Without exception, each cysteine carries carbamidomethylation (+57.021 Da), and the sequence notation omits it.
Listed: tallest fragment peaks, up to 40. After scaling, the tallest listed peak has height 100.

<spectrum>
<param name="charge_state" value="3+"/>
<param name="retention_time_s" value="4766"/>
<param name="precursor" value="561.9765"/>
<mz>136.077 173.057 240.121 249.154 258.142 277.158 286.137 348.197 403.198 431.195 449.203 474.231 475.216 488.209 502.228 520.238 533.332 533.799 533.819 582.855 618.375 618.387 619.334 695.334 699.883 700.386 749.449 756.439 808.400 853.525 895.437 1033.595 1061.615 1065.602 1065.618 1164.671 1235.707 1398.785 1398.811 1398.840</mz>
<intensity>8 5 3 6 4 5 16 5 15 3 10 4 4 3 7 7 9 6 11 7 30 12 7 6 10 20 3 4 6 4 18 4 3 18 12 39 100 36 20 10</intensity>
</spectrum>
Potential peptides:
- GDLYAVPDNVRPVLR: 90%
Molecular formula: C75H122N22O22
Calculated mass: 1682.9104 Da
Bonds covered: 6 of 14
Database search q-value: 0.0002
From protein: Myoferlin (D915_000973, A0A4E0RXP6)
Location: 777-791
Neutral mass: 1682.908 Da
Order not fixed by the main ion series: G1-D2, P7-D8, N9-R15
Fragment ions: y11+ at 1235.707, y10+ at 1164.671, y12+ at 1398.785, y11++ at 618.375, b3+ at 286.137, y9+ at 1065.618, b4+ at 449.203, y12++ at 699.883, Imm-Y at 136.077, b5-H2O+ at 502.228, y10++ at 582.855, b5+ at 520.238, b2+ at 173.057, y7+ at 853.525, a3+ at 258.142, y13++ at 756.439, b4-H2O+ at 431.195

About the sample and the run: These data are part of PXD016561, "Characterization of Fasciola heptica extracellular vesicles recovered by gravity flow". Biological source: Fasciola hepatica. The sample: material: extracellular vesicles from excretory-secretory products; time: adult stage, 5 h culture; extract: gravity flow dialysis isolation. The sample was digested using trypsin.